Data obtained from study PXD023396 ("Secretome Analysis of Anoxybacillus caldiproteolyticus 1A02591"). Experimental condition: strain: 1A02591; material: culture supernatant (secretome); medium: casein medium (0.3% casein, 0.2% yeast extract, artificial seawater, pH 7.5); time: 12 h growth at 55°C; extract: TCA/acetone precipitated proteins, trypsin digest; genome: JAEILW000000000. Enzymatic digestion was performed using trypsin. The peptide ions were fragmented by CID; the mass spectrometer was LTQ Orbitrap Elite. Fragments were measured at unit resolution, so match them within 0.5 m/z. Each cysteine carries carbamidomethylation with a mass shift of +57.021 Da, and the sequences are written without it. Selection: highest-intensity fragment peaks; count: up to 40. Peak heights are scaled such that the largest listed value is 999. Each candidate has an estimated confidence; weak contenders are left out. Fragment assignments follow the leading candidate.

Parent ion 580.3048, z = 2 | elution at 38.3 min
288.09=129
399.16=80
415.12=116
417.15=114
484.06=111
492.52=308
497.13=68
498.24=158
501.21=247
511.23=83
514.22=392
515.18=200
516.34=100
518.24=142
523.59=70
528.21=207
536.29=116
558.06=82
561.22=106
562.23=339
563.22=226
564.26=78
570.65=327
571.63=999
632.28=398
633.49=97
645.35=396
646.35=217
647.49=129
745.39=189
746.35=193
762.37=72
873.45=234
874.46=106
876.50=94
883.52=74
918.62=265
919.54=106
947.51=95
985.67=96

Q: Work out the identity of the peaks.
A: y2 = 288.09; y3-H2O = 399.16; b4 = 415.12; y3 = 417.15; y4-NH3 or y8++ = 501.21; b5-NH3 = 511.23; y4 = 518.24; b5 = 528.21; precursor-H2O++ = 571.63; y5 = 632.28; y6 = 745.39; y7 = 873.45; y7 isotope = 874.46

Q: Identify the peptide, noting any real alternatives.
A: SAQQLNTEIR, 99%

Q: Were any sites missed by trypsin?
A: None.

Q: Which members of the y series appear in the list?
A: y2, y3, y4, y5, y6 and y7.